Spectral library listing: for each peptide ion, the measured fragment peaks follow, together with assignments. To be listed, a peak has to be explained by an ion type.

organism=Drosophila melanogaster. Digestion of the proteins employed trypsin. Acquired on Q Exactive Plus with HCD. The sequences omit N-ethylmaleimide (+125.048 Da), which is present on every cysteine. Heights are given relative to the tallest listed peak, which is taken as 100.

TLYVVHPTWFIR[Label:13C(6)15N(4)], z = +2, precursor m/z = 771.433
110.072;22.5 imm(H)
120.081;23.9 imm(F)
136.076;46.3 imm(Y)
185.128;15.6 y1+
187.144;32.6 a2+
215.139;31.4 b2+
235.144;7.8 YV-CO internal
237.135;8.5 VH internal
263.139;9.0 YV internal
378.203;53.4 b3+
449.277;9.5 a4+
477.272;37.6 b4+
483.764;22.8 y7++
576.340;13.1 b5+
582.832;11.0 y9++
664.364;28.7 y10++
685.404;12.0 a6+
713.397;18.8 b6+
829.461;100.0 y6+
966.520;74.3 y7+
1065.589;41.4 y8+
1164.659;15.8 y9+
1327.722;13.0 y10+
Confidence: very strong

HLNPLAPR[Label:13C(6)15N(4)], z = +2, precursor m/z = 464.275
70.066;19.6 imm(P)
86.097;100.0 imm(L/I)
110.072;44.1 imm(H)
185.128;5.4 y1+
223.156;29.8 a2+
251.150;37.2 b2+
282.180;5.0 y2+
347.183;13.7 b3-H2O+
365.193;5.4 b3+
563.354;20.2 y5+
677.398;36.0 y6+
790.481;10.3 y7+
Confidence: very strong

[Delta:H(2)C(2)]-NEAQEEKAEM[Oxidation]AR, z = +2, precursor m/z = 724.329
102.055;5.3 imm(E)
113.071;4.3 a1+
175.119;9.2 y1+
242.114;14.8 a2+
270.109;43.2 b2+
341.146;21.9 b3+
393.191;6.3 y3+
469.205;9.6 b4+
522.233;6.8 y4+
545.748;5.4 y9-NH3++
554.258;4.4 y9++
589.778;20.9 y10++
593.272;17.6 y5+
645.296;6.7 y11-H2O++
654.298;4.4 y11++
654.801;5.2 y11++ isotope
692.330;100.0 p-CH4SO++
715.323;14.1 p-H2O++
715.815;23.6 p-NH3++
721.367;9.9 y6+
727.289;4.6 b6+
850.409;12.4 y7+
915.452;6.5 y8-CH4SO+
979.452;19.1 y8+
1107.513;10.4 y9+
1114.542;6.3 y10-CH4SO+
1178.548;13.7 y10+
Confidence: strong